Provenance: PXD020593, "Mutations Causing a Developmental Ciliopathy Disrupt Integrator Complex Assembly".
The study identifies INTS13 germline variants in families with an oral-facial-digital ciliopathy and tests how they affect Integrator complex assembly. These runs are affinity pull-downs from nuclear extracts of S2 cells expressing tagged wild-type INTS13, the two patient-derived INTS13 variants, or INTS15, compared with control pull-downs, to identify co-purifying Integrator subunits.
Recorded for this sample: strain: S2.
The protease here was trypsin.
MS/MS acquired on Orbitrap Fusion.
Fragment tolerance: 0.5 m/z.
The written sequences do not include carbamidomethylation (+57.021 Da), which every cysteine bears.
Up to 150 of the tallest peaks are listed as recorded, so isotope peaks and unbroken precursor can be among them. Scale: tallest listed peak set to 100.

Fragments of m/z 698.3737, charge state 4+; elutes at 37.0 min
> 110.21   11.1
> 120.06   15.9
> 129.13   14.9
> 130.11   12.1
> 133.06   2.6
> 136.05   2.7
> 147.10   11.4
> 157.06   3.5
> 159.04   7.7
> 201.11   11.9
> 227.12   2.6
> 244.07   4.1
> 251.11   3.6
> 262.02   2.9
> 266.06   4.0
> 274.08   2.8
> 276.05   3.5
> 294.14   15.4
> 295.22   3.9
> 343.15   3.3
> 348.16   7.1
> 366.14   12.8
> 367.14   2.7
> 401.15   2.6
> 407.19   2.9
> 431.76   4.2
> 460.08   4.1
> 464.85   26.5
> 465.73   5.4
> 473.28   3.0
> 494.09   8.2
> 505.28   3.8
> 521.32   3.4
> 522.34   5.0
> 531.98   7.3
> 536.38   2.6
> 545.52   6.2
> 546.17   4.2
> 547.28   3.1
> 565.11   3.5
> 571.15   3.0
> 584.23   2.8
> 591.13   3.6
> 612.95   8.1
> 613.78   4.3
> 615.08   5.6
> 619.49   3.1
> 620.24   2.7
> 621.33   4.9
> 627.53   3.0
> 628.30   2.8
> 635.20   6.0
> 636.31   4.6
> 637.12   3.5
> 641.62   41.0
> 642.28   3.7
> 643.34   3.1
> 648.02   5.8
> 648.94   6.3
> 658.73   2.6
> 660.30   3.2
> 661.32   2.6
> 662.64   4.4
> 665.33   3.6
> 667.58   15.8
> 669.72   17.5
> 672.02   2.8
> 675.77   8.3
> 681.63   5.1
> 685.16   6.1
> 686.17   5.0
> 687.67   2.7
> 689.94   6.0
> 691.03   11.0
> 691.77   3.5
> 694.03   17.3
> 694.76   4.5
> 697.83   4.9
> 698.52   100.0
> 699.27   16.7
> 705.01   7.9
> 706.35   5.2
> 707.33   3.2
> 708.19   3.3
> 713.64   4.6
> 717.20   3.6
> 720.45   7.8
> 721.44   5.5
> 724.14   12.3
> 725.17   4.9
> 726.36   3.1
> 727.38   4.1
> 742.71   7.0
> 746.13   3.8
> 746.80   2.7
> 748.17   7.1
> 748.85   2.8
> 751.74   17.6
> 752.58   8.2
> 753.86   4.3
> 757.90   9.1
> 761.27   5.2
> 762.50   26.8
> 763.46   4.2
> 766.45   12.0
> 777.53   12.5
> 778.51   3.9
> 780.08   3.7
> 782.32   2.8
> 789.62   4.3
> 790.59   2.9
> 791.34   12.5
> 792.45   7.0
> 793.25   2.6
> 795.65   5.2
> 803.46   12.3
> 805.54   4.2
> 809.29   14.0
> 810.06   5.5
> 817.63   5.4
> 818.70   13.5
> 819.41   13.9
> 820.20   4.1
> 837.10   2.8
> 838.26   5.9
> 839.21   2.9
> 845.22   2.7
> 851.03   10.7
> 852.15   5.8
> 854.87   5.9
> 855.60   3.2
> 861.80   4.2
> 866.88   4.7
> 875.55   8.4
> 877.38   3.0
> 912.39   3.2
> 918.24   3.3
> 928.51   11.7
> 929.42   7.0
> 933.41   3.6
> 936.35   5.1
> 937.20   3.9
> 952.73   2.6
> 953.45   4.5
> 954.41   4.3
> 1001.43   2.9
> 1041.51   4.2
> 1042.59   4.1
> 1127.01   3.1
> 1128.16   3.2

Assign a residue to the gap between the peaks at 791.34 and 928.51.
Taking the difference yields 137.17, in agreement with histidine (H), residue mass 137.06.

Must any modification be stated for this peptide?
No, none to report.

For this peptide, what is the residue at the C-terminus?
Lysine, K.

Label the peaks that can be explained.
147.10 is y1 +K | 294.14 is y2 +F | 407.19 is y3 +I | 621.33 is y5 +TL | 720.45 is y6 +V | 791.34 is y7 +A | 928.51 is y8 +H | 464.85 is y8^2 | 777.53 is y14^2 | 851.03 is y15^2 +F | 809.29 is y21^3 | 366.14 is b3 +DLH | 838.26 is b7 | 953.45 is b8 +D | 669.72 is b11^2 +HFT | 762.50 is b13^2 +GQ | 818.70 is b14^2 +L | 875.55 is b15^2 +L | 667.58 is b17^3 +LH | 129.13 is y1-H2O | 348.16 is b3-H2O | 936.35 is b8-NH3 | 201.11 is a2 | 694.03 is p-H2O^4 | 120.06 is Imm-F | 367.14 is b3 isotope | 792.45 is y7 isotope | 839.21 is b7 isotope | 929.42 is y8 isotope | 937.20 is b8-NH3 isotope

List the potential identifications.
  DLHQACIDHFTGQLLLHAVTLIFK, 0.99

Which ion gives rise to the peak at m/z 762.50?
m/z: 762.50 | Ion: b13^2 | Description: the first 13 residues (DLHQACIDHFTGQ), charge 2+

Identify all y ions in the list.
y1, y2, y3, y5, y6, y7, y8, y14, y15 and y21.